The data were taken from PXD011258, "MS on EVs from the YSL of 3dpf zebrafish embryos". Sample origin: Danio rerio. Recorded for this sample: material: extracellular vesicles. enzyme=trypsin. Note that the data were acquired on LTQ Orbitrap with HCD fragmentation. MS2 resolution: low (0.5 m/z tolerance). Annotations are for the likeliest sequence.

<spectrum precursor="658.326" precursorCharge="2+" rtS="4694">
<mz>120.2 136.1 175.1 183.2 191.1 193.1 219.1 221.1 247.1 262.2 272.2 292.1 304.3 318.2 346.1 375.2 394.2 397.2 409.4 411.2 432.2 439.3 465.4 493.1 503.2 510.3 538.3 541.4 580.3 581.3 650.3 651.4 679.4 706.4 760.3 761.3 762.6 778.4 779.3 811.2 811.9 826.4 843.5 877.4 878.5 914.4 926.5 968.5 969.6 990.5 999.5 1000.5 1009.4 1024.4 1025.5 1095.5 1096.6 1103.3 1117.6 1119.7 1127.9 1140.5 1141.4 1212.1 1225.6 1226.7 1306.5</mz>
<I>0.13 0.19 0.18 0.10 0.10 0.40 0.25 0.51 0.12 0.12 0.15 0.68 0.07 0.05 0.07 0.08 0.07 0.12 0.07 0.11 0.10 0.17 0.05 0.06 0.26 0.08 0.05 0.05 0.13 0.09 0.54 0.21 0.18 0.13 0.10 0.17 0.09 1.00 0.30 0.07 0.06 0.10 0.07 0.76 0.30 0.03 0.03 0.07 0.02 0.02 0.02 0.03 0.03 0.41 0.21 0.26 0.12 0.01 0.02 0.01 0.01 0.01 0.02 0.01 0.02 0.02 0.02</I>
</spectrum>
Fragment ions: 175.1 = y1, 304.3 = y2, 432.2 = y3, 503.2 = y4, 650.3 = y5, 778.4 = y6, 877.4 = y7, 1024.4 = y8, 1095.5 = y9, 221.1 = b2, 292.1 = b3, 439.3 = b4, 538.3 = b5, 1141.4 = b10, 760.3 = y6-H2O, 761.3 = y6-NH3, 193.1 = a2, 411.2 = a4, 510.3 = a5, 120.2 = imm(F), 136.1 = imm(Y), 651.4 = y5 isotope, 779.3 = y6 isotope, 878.5 = y7 isotope, 1025.5 = y8 isotope, 1096.6 = y9 isotope
Peptide: GYAFVQFAQER
Posterior probability: 99%
Mods: none
Formula: C61H86N16O17
Bond coverage: 9 of 10
Protein match: Heterogeneous nuclear ribonucleoproteins C1/C2 isoform X1 (hnrnpc, A0AB32TXW0)
Residues: 152-162
Observed mass: 1314.637 Da
Residues whose order the peaks leave open: G1-Y2